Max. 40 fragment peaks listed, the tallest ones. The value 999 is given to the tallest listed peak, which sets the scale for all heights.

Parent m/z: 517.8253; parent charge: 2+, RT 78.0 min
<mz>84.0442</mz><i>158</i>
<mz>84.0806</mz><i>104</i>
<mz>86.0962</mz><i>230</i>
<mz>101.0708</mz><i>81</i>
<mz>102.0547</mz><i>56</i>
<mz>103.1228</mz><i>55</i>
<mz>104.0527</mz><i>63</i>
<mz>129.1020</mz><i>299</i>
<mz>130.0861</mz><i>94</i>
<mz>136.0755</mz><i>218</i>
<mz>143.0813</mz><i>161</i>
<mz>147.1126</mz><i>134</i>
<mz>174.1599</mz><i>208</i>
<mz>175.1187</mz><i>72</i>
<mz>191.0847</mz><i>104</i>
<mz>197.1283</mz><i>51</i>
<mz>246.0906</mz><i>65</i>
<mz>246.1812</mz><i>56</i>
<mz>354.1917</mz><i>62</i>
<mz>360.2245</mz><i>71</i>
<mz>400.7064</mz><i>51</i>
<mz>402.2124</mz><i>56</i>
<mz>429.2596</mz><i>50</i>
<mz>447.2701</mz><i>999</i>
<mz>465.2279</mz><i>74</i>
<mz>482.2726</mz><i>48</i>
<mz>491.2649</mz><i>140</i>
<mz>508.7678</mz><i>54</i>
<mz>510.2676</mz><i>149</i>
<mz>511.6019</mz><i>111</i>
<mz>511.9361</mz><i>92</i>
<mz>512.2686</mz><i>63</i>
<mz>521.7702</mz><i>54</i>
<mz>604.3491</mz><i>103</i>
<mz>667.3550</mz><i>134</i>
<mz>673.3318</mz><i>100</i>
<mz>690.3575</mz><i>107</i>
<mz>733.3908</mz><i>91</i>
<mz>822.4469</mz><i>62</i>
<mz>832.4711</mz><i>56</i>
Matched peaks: 147.1126 y1 +K, 129.1020 y1-H2O, 130.0861 y1-NH3, 84.0806 immonium K-NH3, 86.0962 immonium L/I, 104.0527 immonium M
Proposed peptide: K(prop)MKFALLK (prob. 30%); or KMK(prop)FALLK (prob. 10%)
Measured neutral mass: 1033.636 Da

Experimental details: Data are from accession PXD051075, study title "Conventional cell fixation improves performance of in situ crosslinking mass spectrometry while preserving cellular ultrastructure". Species listed for the study: Escherichia coli and Homo sapiens. The sample: strain: A549; material: cells; treatment: 4% formaldehyde fixation; dose: 1 mM labeling reagent; time: 30 min labeling; medium: Ham's F-12K with 10% FBS. Digested with trypsin. Fragmentation: HCD; instrument: Orbitrap Eclipse.